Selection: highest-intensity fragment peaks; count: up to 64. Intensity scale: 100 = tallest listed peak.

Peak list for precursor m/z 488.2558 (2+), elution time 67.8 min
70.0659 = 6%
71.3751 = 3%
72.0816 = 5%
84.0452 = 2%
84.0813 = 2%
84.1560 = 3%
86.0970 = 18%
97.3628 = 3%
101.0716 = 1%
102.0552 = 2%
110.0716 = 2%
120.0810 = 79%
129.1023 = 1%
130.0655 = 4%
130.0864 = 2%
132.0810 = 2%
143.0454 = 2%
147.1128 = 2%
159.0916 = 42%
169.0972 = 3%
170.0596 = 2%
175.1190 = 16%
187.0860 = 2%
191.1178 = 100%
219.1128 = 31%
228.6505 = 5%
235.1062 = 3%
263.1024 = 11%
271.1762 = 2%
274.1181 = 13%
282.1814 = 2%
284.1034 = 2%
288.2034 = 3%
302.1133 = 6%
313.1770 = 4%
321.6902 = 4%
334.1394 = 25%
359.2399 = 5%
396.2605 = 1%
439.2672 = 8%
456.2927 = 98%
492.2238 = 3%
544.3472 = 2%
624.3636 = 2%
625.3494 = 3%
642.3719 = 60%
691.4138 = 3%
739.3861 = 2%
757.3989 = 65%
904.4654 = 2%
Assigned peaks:
y1 175.12
y2 288.20
y3 359.24
y4 456.29
y4²⁺ 228.65
y5 642.37
y5²⁺ 321.69
y6 757.40
y7 904.47
b2 219.11
b3 334.14
y2-NH3 271.18
y4-NH3 439.27
y5-NH3 625.35
y5-NH3²⁺ 313.18
y6-H2O 739.39
a2 191.12
internal-PA 169.10
internal-FD-CO 235.11
internal-FD 263.10
internal-DW-CO 274.12
internal-PAI 282.18
internal-DW 302.11
imm. P 70.07
imm. L/I 86.10
imm. F 120.08
imm. W 159.09
ID: AFDWPAIR (firm)
PTMs: none
Formula: C47H66N12O11
Explained intensity: 92%
Bonds covered: 7 of 7
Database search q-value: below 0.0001
From protein: Cobalamin biosynthesis protein CobW (Pden_2531, A1B524)
Residues: 115-122

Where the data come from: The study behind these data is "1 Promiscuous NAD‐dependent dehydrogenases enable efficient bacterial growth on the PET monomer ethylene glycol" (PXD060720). Sampled organism(s): Paracoccus denitrificans SD1. Sample conditions: material: cells. The digesting enzyme was trypsin. Spectra were acquired by HCD fragmentation; the instrument was Orbitrap Exploris 480.